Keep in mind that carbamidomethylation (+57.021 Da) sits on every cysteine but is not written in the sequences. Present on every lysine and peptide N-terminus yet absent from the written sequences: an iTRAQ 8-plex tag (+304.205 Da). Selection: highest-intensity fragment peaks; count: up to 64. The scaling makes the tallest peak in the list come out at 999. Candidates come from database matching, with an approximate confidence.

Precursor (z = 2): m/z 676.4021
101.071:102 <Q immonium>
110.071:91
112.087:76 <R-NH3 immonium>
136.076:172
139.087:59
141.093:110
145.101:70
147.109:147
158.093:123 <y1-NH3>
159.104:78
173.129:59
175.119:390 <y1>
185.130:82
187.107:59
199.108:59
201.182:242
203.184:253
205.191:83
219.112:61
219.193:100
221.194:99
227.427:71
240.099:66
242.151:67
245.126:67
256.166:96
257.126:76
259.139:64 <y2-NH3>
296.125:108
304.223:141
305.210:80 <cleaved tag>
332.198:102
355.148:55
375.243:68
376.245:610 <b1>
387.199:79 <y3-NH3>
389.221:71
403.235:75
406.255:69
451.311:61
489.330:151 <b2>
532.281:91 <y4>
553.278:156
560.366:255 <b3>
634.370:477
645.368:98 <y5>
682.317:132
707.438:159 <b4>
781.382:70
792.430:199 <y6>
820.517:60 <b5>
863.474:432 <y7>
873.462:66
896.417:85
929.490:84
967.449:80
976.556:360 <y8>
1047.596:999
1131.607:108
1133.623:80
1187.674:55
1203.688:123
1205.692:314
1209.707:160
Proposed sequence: AIAFLQQTR (very strong)
Chemical formula: C54[13C]7H102N17[15N]O16
Monoisotopic mass: 1350.7926 Da
Bonds covered: 6 of 8
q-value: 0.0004
Observed mass: 1350.790 Da
Residues the ladder does not order: Q6-T8

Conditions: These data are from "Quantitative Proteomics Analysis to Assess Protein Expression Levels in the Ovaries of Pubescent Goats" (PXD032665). Sample organism: Capra hircus. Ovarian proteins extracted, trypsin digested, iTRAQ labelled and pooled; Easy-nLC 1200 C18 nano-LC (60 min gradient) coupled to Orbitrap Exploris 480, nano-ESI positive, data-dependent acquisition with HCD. Sample conditions: strain: Anhui white goat; material: ovary; itraq mix: prepubertal and pubertal ovaries. Enzymatic digestion was performed using trypsin.